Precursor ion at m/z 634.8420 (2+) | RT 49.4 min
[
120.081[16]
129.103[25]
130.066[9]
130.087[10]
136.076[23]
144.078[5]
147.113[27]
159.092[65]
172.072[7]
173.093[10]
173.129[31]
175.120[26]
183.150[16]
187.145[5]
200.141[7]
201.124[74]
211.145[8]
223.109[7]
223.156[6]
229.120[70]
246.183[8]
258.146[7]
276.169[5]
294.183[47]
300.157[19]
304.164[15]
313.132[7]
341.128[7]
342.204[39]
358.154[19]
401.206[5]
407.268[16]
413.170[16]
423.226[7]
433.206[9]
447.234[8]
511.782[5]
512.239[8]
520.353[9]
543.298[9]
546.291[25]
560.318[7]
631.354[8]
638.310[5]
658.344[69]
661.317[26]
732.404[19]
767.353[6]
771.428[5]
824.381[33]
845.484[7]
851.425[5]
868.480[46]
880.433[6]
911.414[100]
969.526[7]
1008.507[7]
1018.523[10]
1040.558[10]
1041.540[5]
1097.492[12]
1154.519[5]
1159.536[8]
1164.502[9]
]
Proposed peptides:
  DIATPIPAEDVK (confidence 99%)
Modified residues: none; Calculated mass: 1267.6660 Da; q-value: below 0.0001; Species: Zalophus californianus; Precursor neutral mass: 1267.669 Da
Peaks accounted for:
[
120.081[16] = unknown
129.103[25] = y1-H2O+
130.066[9] = unknown
130.087[10] = y1-NH3+
136.076[23] = unknown
144.078[5] = unknown
147.113[27] = y1+
159.092[65] = unknown
172.072[7] = unknown
173.093[10] = unknown
173.129[31] = unknown
175.120[26] = unknown
183.150[16] = unknown
187.145[5] = unknown
200.141[7] = unknown
201.124[74] = a2+
211.145[8] = unknown
223.109[7] = unknown
223.156[6] = unknown
229.120[70] = b2+
246.183[8] = y2+
258.146[7] = unknown
276.169[5] = unknown
294.183[47] = unknown
300.157[19] = b3+
304.164[15] = unknown
313.132[7] = unknown
341.128[7] = unknown
342.204[39] = unknown
358.154[19] = unknown
401.206[5] = b4+
407.268[16] = unknown
413.170[16] = internal PAED
423.226[7] = unknown
433.206[9] = unknown
447.234[8] = unknown
511.782[5] = y10-H2O++
512.239[8] = internal PAEDV
520.353[9] = unknown
543.298[9] = unknown
546.291[25] = unknown
560.318[7] = unknown
631.354[8] = unknown
638.310[5] = unknown
658.344[69] = y6+
661.317[26] = unknown
732.404[19] = unknown
767.353[6] = unknown
771.428[5] = y7+
824.381[33] = unknown
845.484[7] = unknown
851.425[5] = unknown
868.480[46] = y8+
880.433[6] = unknown
911.414[100] = unknown
969.526[7] = y9+
1008.507[7] = unknown
1018.523[10] = unknown
1040.558[10] = y10+
1041.540[5] = unknown
1097.492[12] = unknown
1154.519[5] = unknown
1159.536[8] = unknown
1164.502[9] = unknown
]
Another precursor seems to contribute: NGWSYDIEER (2+), giving b2+ 172.072, y1+ 175.120, y2+ 304.164, b3+ 358.154, y3+ 433.206, y4+ 546.291, y5+ 661.317, y6+ 824.381, y7+ 911.414, y8+ 1097.492, y9+ 1154.519

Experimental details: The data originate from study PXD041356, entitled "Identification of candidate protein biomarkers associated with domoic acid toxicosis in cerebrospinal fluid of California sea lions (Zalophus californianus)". The sample material stems from Zalophus californianus. Sample details: material: cerebrospinal fluid; setting: stranded animals in rehabilitation, collected post-mortem. For digestion, trypsin was used. The mass spectrometer used for acquisition was Orbitrap Fusion Lumos.